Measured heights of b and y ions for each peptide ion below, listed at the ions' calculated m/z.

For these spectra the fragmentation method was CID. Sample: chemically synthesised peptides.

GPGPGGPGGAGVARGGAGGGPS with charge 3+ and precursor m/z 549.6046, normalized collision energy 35
155.081, 1 <b2>
203.103, 10 <y2>
212.103, 1 <b3>
260.124, 3 <y3>
309.156, 1 <b4>
317.146, 2 <y4>
358.178, 1 <y9++>
366.177, 2 <b5>
374.167, 8 <y5>
393.696, 2 <y10++>
423.199, 2 <b6>
443.230, 3 <y11++>
445.204, 6 <y6>
471.741, 3 <y12++>
502.226, 4 <y7>
507.260, 4 <y13++>
520.251, 6 <b7>
535.771, 17 <y14++>
559.247, 5 <y8>
564.281, 1 <y15++>
573.294, 2 <b15++>
577.273, 1 <b8>
601.805, 4 <b16++>
612.808, 2 <y16++>
634.294, 3 <b9>
637.323, 29 <b17++>
641.318, 5 <y17++>
665.834, 18 <b18++>
669.829, 4 <y18++>
694.345, 24 <b19++>
705.331, 3 <b10>
715.348, 9 <y9>
718.355, 4 <y19++>
722.856, 100 <b20++>
746.866, 7 <y20++>
762.353, 7 <b11>
771.382, 4 <b21++>
786.385, 6 <y10>
795.393, 2 <y21++>
861.421, 2 <b12>
885.454, 1 <y11>
932.458, 1 <b13>
942.475, 1 <y12>
1070.534, 1 <y14>

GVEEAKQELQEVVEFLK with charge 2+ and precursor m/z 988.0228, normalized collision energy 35
286.140, 2 <b3>
407.265, 11 <y3>
415.182, 10 <b4>
436.211, 1 <b8++>
486.219, 22 <b5>
496.277, 7 <y8++>
536.308, 24 <y4>
552.819, 20 <y9++>
556.783, 12 <b10++>
614.314, 22 <b6>
617.340, 9 <y10++>
621.304, 10 <b11++>
635.376, 34 <y5>
670.838, 55 <b12++>
681.369, 11 <y11++>
720.372, 6 <b13++>
734.445, 27 <y6>
742.373, 31 <b7>
745.417, 27 <y12++>
780.935, 43 <y13++>
784.894, 33 <b14++>
845.457, 28 <y14++>
858.428, 41 <b15++>
863.487, 31 <y7>
871.416, 29 <b8>
909.978, 94 <y15++>
959.512, 87 <y16++>
1104.630, 47 <y9>
1112.558, 18 <b10>
1233.672, 57 <y10>
1241.601, 15 <b11>
1340.669, 26 <b12>
1361.731, 100 <y11>
1439.738, 28 <b13>
1489.826, 31 <y12>
1560.863, 17 <y13>
1568.780, 34 <b14>
1715.849, 21 <b15>
1828.933, 16 <b16>

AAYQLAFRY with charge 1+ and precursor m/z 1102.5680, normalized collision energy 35
306.145, 1 <b3>
338.182, 2 <y2>
434.203, 9 <b4>
485.251, 8 <y3>
547.287, 20 <b5>
556.288, 10 <y4>
618.325, 22 <b6>
669.372, 10 <y5>
765.393, 16 <b7>
797.430, 9 <y6>
921.494, 100 <b8>
960.494, 11 <y7>
1031.531, 3 <y8>